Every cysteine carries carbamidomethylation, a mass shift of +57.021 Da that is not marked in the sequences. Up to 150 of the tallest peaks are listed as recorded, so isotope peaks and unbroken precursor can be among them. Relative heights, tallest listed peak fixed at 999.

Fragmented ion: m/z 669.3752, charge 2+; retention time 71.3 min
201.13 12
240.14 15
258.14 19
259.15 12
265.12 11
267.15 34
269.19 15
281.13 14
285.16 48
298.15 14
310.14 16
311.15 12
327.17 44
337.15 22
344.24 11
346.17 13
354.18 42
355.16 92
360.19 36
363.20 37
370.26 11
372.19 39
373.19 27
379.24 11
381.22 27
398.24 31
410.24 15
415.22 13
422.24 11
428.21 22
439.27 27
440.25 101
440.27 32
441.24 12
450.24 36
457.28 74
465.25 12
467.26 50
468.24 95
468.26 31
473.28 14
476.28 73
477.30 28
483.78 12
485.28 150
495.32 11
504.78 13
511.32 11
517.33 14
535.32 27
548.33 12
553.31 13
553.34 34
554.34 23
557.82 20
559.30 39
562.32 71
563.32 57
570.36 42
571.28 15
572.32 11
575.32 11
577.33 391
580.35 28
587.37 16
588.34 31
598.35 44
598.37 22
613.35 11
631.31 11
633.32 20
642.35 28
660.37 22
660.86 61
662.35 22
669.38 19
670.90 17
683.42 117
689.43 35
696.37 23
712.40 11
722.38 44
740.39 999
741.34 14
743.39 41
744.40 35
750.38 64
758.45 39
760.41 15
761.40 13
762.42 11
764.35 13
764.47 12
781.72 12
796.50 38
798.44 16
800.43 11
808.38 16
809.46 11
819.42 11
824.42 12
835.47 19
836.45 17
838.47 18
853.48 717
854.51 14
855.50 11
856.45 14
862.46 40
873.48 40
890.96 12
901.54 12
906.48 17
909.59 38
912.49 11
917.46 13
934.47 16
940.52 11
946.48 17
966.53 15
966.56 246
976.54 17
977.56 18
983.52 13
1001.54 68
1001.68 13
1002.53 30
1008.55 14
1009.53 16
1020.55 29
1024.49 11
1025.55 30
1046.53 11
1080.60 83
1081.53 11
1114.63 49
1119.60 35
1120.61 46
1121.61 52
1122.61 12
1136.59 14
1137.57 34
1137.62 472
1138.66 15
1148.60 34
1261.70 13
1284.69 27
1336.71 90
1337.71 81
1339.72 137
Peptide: SIGNLLYTLSTR (prob. 0.99)
Modified residues: none | Formula: C59H100N16O19 | Calculated monoisotopic mass: 1336.7351 Da | Share of listed intensity explained: 60% | Backbone bonds with an ion: 8 of 11 | Residues whose order the peaks leave open: S1-I2, S10-R12
What each peak is: 363.20 [y3], 476.28 [y4], 577.33 [y5], 740.39 [y6], 853.48 [y7], 966.56 [y8], 483.78 [y8^2], 1080.60 [y9], 1137.62 [y10], 258.14 [b3], 372.19 [b4], 485.28 [b5], 598.35 [b6], 862.46 [b8], 346.17 [y3-NH3], 722.38 [y6-H2O], 835.47 [y7-H2O], 836.45 [y7-NH3], 1119.60 [y10-H2O], 1120.61 [y10-NH3], 240.14 [b3-H2O], 354.18 [b4-H2O], 355.16 [b4-NH3], 467.26 [b5-H2O], 468.24 [b5-NH3], 580.35 [b6-H2O], 743.39 [b7-H2O], 457.28 [a5], 570.36 [a6], 660.37 [prec-H2O^2], 660.86 [prec-NH3^2], 265.12 [int(YT)], 285.16 [int(IGN)], 744.40 [b7-H2O M+1], 1121.61 [y10-NH3 M+1], 1122.61 [y10-NH3 M+2]

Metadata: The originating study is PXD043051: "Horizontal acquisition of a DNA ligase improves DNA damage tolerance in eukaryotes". Sample from Adineta vaga. The digest was prepared with trypsin. The peptides were measured on timsTOF Pro.